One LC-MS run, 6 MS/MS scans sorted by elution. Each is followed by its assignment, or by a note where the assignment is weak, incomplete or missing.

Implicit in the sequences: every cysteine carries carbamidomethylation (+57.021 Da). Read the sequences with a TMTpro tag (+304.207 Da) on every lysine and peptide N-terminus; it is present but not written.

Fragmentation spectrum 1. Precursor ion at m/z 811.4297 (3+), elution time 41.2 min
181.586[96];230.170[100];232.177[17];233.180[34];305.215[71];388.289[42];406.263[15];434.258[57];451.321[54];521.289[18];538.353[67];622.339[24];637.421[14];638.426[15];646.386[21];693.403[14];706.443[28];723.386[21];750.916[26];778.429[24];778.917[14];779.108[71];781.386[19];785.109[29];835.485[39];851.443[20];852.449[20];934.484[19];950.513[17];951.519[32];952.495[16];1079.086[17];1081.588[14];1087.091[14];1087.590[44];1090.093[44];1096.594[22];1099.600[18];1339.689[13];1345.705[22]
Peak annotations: 451.321 = y1; 538.353 = y2; 637.421 = y3; 434.258 = b1; 521.289 = b2; 622.339 = b3; 723.386 = b4; 851.443 = b5; 952.495 = b6; 706.443 = y4-H3PO4; 835.485 = y5-H3PO4; 950.513 = y6-H3PO4; 934.484 = b6-H2O; 406.263 = a1; 778.429 = int TKDE; 305.215 = tag ion; 852.449 = b5 isotope
Best match: ESTTQTKDES[Phospho]VSK
Certainty: confident

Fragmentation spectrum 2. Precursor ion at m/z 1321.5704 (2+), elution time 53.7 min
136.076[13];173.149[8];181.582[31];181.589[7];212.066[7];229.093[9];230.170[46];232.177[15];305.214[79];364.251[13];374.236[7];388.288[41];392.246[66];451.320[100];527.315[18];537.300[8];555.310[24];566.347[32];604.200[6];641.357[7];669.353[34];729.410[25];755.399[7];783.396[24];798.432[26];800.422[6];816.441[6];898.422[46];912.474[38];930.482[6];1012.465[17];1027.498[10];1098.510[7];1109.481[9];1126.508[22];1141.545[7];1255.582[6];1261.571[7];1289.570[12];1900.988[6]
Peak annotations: 451.320 = y1; 566.347 = y2; 729.410 = y3; 392.246 = b1; 555.310 = b2; 669.353 = b3; 783.396 = b4; 898.422 = b5; 1012.465 = b6; 1126.508 = b7; 1289.570 = b8; 798.432 = y4-H3PO4; 912.474 = y5-H3PO4; 1027.498 = y6-H3PO4; 1141.545 = y7-H3PO4; 1255.582 = y8-H3PO4; 537.300 = b2-H2O; 1109.481 = b7-NH3; 364.251 = a1; 527.315 = a2; 641.357 = a3; 755.399 = a4; 1098.510 = a7; 1261.571 = a8; 229.093 = int NN; 136.076 = Y immonium; 305.214 = tag ion
Best match: SYNNDNNYNNDNS[Phospho]YDK
Certainty: confident

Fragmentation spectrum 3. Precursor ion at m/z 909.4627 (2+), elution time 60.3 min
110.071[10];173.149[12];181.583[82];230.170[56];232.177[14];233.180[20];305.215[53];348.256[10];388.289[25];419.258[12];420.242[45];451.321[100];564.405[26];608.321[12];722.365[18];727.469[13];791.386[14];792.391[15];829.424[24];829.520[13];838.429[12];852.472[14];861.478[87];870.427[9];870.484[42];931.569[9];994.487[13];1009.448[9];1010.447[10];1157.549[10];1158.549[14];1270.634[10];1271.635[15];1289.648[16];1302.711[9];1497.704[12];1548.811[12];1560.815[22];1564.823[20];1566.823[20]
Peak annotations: 451.321 = y1; 564.405 = y2; 727.469 = y3; 420.242 = b1; 608.321 = b3; 722.365 = b4; 791.386 = b5-H3PO4; 305.215 = tag ion; 792.391 = b5-H3PO4 isotope
Best match: DSTNS[Phospho]TTYIK
Certainty: leaning
Close rivals: DSTNSTT[Phospho]YIK (doubtful); DSTNST[Phospho]TYIK (doubtful)

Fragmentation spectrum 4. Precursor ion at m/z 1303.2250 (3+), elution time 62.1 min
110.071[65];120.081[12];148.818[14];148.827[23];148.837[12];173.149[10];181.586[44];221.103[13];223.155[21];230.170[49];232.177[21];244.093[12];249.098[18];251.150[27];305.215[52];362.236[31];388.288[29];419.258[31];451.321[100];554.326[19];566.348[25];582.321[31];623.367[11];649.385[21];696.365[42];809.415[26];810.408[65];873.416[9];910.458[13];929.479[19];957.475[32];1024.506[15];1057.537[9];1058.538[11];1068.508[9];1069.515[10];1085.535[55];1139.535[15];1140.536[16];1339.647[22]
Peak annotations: 451.321 = y1; 566.348 = y2; 873.416 = y4; 362.236 = b1; 419.258 = b2; 582.321 = b3; 696.365 = b4; 810.408 = b5; 957.475 = b6; 1085.535 = b7; 649.385 = y3-CH4SO; 809.415 = y4-CH4SO; 1068.508 = b7-NH3; 554.326 = a3; 929.479 = a6; 1057.537 = a7; 223.155 = int HI-CO; 244.093 = int NE; 251.150 = int HI; 110.071 = H immonium; 120.081 = F immonium; 305.215 = tag ion; 1058.538 = a7 isotope; 1069.515 = b7-NH3 isotope
Best match: GGYNNFQCSNENNNEQHITVDNT[Phospho]CM[Oxidation]DK
Certainty: doubtful
Close rivals: GGYNNFQCSNENNNEQHIT[Phospho]VDNTCM[Oxidation]DK (doubtful); GGYNNFQCS[Phospho]NENNNEQHITVDNTCM[Oxidation]DK (doubtful)

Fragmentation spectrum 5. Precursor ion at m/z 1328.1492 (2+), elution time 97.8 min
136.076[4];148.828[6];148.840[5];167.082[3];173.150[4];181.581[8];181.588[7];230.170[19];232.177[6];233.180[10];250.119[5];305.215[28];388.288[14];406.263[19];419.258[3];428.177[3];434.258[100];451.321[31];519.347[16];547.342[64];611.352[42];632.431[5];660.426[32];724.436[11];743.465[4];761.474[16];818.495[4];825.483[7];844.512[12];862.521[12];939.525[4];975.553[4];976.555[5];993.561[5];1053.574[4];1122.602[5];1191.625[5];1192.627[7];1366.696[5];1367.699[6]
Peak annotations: 451.321 = y1; 611.352 = y2; 724.436 = y3; 825.483 = y4; 939.525 = y5; 1053.574 = y6; 1366.696 = y9; 434.258 = b1; 547.342 = b2; 660.426 = b3; 761.474 = b4; 862.521 = b5; 993.561 = b6; 1122.602 = b7; 743.465 = b4-H2O; 844.512 = b5-H2O; 975.553 = b6-H2O; 1191.625 = b8-H3PO4; 406.263 = a1; 519.347 = a2; 632.431 = a3; 428.177 = int PSEN; 305.215 = tag ion; 976.555 = b6-H2O isotope; 1192.627 = b8-H3PO4 isotope; 1367.699 = y9 isotope
Best match: EIITTMES[Phospho]PSENNTICK
Certainty: confident

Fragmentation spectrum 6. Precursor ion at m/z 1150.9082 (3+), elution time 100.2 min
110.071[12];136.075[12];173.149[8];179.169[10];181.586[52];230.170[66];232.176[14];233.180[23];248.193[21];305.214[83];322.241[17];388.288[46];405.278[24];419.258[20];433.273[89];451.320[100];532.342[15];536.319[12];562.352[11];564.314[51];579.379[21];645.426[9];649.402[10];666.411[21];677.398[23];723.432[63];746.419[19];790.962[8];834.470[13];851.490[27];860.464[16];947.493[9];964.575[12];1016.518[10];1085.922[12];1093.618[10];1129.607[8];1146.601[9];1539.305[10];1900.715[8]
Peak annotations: 451.320 = y1; 579.379 = y2; 666.411 = y3; 723.432 = y4; 851.490 = y5; 964.575 = y6; 1093.618 = y7; 433.273 = b1; 564.314 = b2; 677.398 = b3; 562.352 = y2-NH3; 834.470 = y5-NH3; 746.419 = b4-H3PO4; 860.464 = b5-H3PO4; 947.493 = b6-H3PO4; 405.278 = a1; 536.319 = a2; 649.402 = a3; 305.214 = tag ion
Best match: QMLS[Phospho]NSS[Phospho]LKLNEEDELQGSQK
Certainty: leaning
Close rivals: QMLSNS[Phospho]S[Phospho]LKLNEEDELQGSQK (doubtful); QMLS[Phospho]NS[Phospho]SLKLNEEDELQGSQK (doubtful)

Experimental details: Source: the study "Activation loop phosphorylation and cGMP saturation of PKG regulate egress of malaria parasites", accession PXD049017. The biological source of the sample is Plasmodium falciparum 3D7. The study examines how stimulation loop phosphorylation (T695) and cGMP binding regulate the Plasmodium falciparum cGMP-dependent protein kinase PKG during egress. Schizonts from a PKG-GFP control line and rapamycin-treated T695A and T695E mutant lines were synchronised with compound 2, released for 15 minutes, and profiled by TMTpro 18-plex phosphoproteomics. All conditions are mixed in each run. Sample conditions: strain: 3D7; material: schizonts; treatment: compound 2 for 2 h then washout for 15 min; extract: phosphopeptides (SMOAC TiO2 and Fe-NTA), high pH reversed-phase fraction; tmt mix: PKG-GFP control, pkg T695A and pkg T695E lines (rapamycin treated), 3 biological x 2 technical replicates; fraction: 4. Proteins were cut into peptides with trypsin. Peptides were fragmented with HCD and the spectra were recorded on Orbitrap Eclipse.